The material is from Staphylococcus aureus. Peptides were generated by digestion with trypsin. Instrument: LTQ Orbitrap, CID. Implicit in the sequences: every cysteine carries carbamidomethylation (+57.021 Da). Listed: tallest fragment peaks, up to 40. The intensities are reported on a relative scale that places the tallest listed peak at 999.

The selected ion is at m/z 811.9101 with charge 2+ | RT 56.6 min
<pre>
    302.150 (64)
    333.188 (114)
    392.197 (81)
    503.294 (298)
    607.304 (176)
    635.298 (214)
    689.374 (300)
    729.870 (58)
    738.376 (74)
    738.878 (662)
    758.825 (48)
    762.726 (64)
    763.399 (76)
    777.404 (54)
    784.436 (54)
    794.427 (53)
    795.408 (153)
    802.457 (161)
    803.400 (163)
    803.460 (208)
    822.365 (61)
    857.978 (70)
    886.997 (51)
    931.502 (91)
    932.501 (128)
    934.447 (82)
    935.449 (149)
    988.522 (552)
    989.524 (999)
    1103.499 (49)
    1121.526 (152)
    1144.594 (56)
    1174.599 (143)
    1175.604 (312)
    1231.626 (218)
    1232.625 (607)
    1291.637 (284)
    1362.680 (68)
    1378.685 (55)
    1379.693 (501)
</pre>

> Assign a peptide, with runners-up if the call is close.
  FPFGWGELWGIASR (99%)

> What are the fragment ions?
333.188 (y3), 503.294 (y5), 689.374 (y6), 802.457 (y7), 931.502 (y8), 988.522 (y9), 1174.599 (y10), 1231.626 (y11), 1378.685 (y12), 738.376 (y13++), 392.197 (b3), 635.298 (b5), 934.447 (b8), 607.304 (y11-H2O++), 729.870 (y13-NH3++), 803.400 (p-NH3++), 302.150 (internal PFG)